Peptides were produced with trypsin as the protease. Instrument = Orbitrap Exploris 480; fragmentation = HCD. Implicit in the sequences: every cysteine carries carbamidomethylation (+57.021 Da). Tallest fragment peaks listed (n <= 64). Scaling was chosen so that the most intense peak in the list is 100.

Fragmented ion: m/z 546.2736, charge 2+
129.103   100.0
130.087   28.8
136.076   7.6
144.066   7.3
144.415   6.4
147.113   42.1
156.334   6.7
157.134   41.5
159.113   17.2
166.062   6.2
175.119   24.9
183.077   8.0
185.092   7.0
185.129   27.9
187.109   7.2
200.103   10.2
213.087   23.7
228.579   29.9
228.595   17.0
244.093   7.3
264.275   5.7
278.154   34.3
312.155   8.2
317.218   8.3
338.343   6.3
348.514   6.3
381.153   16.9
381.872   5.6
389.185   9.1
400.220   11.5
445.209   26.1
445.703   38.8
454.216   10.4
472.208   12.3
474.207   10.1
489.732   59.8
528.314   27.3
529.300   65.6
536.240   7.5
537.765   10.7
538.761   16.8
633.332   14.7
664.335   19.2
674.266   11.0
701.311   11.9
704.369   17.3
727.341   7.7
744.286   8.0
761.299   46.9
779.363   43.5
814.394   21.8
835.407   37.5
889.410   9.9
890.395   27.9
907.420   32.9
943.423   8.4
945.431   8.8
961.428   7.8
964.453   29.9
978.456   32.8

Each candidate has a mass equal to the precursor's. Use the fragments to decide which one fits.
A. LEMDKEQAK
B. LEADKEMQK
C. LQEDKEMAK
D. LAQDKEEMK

Which one? D, LAQDKEEMK. Counting the matched b and y ions gives 4 for A, 4 for B, 4 for C and 12 for D.

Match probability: 0.99
Marked peaks: 129.10 = y1-H2O | 130.09 = y1-NH3 | 147.11 = y1 | 157.13 = a2 | 185.13 = b2 | 200.10 = int. AQ | 244.09 = int. QD | 278.15 = y2 | 389.19 = y3-H2O | 445.21 = y7-H2O++ | 445.70 = y7-NH3++ | 454.22 = y7++ | 489.73 = y8++ | 536.24 = y4 | 537.77 = precursor-NH3++ | 664.34 = y5 | 779.36 = y6 | 814.39 = b7 | 889.41 = y7-H2O | 890.40 = y7-NH3 | 907.42 = y7 | 945.43 = b8 | 961.43 = y8-NH3 | 978.46 = y8